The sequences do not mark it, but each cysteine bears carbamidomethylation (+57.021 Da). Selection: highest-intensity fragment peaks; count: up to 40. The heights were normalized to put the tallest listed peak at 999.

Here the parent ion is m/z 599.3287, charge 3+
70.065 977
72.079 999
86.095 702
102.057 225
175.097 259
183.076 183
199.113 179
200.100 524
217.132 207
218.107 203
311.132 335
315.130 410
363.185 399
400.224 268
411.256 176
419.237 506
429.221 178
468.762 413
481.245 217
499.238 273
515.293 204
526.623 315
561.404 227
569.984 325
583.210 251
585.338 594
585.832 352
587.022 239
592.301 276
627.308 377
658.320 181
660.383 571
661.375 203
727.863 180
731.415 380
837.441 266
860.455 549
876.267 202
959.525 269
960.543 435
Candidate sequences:
  AQDLAQPLVEAQIPFR (99%)
Modified residues: none
Chemical formula: C81H130N22O24
Monoisotopic mass: 1794.9628 Da
Intensity explained: 55%
Cleavages seen: 8 of 15
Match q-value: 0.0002
Order taken from the database: A1-Q2, L4-Q6, P7-L8, Q12-I13, P14-R16
Fragment matches:
72.079,V immonium
70.065,P immonium
86.095,L/I immonium
585.338,y(10)++
660.383,y(5)+
860.455,y(7)+
200.100,b(2)+
419.237,y(3)+
315.130,b(3)+
731.415,y(6)+
627.308,b(6)+
959.525,y(8)+
837.441,b(8)+
481.245,b(5)-H2O+
515.293,y(4)-NH3+
183.076,b(2)-NH3+

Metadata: Organism: Morus alba. Sample details: material: suspension culture cells; extract: total protein, phenol extraction, tryptic digest; time: 72 h. Digestion of the proteins employed trypsin. Mass spectrometer: 6550 iFunnel Q-TOF LC/MS. Fragmentation method: CID.